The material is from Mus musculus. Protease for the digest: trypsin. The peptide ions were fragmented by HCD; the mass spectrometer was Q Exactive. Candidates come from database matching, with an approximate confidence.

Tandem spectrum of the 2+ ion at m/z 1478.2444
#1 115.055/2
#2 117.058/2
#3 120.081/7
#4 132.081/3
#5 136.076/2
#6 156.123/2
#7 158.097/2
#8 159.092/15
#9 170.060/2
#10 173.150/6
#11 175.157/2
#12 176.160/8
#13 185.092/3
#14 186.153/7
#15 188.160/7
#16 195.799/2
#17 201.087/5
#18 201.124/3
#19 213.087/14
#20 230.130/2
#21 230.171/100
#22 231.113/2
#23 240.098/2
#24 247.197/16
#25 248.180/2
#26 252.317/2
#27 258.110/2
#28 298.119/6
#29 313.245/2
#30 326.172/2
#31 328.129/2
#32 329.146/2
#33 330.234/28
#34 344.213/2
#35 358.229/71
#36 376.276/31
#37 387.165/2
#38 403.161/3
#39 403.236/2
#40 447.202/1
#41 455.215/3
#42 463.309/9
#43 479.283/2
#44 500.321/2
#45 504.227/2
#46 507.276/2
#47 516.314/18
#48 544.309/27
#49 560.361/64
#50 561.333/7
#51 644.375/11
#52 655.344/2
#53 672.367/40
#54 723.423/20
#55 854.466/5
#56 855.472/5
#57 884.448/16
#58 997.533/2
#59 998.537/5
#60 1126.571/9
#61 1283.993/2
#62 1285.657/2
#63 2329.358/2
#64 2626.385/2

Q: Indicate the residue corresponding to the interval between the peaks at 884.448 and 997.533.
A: The gap comes to 113.085. The residue that fits is leucine or isoleucine (L/I), residue mass 113.084.

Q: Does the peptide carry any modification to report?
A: Yes. Reportable: a TMT 6/10/11-plex tag on the N-terminus and a TMT 6/10/11-plex tag on K21.

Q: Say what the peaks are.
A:
120.081  imm F
136.076  imm Y
159.092  imm W
185.092  int(PS)
201.087  int(AE)
213.087  int(PD)
230.171  cleaved tag
240.098  int(EQ-H2O)
258.110  int(EQ)
326.172  int(PDI)
329.146  int(AEQ)
330.234  a1
358.229  b1
376.276  y1
387.165  int(EWA)
455.215  int(PDIE)
463.309  y2
516.314  a2
544.309  b2
560.361  y3
644.375  a3
655.344  b3-NH3
672.367  b3
723.423  y4
854.466  y5
855.472  y5 M+1
884.448  b5
997.533  b6
1126.571  b7

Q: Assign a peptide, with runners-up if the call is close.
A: (+229.16)-QWQPDIEWAEQFSGAVMYPSK(+229.16)
Certainty: 99%

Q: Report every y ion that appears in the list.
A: y1, y2, y3, y4 and y5.

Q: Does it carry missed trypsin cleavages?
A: None were missed.

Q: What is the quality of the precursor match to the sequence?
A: A theoretical m/z of 1478.2412 puts the error at +2.2 ppm.

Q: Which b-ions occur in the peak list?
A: b1, b2, b3, b5, b6 and b7.